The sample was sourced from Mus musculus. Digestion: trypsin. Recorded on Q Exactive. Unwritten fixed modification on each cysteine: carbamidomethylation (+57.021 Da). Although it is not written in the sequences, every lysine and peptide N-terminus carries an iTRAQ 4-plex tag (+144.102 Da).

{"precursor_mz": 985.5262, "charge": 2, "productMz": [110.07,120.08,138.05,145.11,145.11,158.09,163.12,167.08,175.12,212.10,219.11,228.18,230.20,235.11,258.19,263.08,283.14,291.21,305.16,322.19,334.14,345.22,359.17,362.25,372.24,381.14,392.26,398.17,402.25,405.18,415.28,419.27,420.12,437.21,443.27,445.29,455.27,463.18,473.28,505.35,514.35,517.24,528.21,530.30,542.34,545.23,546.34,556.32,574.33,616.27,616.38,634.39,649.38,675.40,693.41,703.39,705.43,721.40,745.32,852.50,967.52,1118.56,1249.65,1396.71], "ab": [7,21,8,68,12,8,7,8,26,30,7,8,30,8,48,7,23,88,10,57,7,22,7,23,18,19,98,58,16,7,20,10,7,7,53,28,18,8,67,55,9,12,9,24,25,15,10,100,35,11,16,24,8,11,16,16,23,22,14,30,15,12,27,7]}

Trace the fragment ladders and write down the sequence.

The precursor m/z of 985.5262 at charge 2+ translates to a neutral mass of 1969.038 Da.

With water plus a proton (19.018) as the starting point, the y ladder from the C-terminus reads:
y1 291.21: +272.19 = K(+144.10)
y2 392.26: +101.05 = T
y3 505.35: +113.09 = L/I
y4 634.39: +129.04 = E
y5 705.43: +71.04 = A
y6 852.50: +147.07 = F
y7 967.52: +115.02 = D
y ion 1249.65: +282.13 = an unresolved gap
y ion 1396.71: +147.06 = F
Remaining mass between the last y ion and MH+: 573.34 = an unresolved gap

The b ions, taken from the N-terminus, build up from a proton (1.007):
b1 258.19: +257.18 = L/I with the terminal +144.10
b2 345.22: +87.03 = S
b3 473.28: +128.06 = Q
b4 574.33: +101.05 = T
b5 721.40: +147.07 = F
b ion 1118.56: +397.16 = an unresolved gap

Partial sequence: LSQTF<282.13>DFAELTK. L = Leu or Ile.

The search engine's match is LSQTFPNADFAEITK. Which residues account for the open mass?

282.13 = PNA (calculated 282.133)
Whole peptide: calculated 1969.040 Da, measured 1969.038.

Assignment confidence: 99%
Fragment matches: imm F = 120.08; cleaved tag = 145.11; PN internal = 212.10; FA internal = 219.11; a(1) = 230.20; b(1) = 258.19; PNA internal = 283.14; y(1) = 291.21; ADF internal = 334.14; b(2) = 345.22; FPN internal = 359.17; y(2) = 392.26; PNAD internal = 398.17; ADFA internal = 405.18; a(3) = 445.29; b(3)-H2O = 455.27; DFAE internal = 463.18; b(3) = 473.28; y(3) = 505.35; PNADF internal = 545.23; a(4) = 546.34; b(4)-H2O = 556.32; b(4) = 574.33; PNADFA internal = 616.27; y(4)-H2O = 616.38; y(4) = 634.39; a(5) = 693.41; b(5)-H2O = 703.39; y(5) = 705.43; b(5) = 721.40; y(6) = 852.50; y(7) = 967.52; b(9) = 1118.56; y(10) = 1249.65; y(11) = 1396.71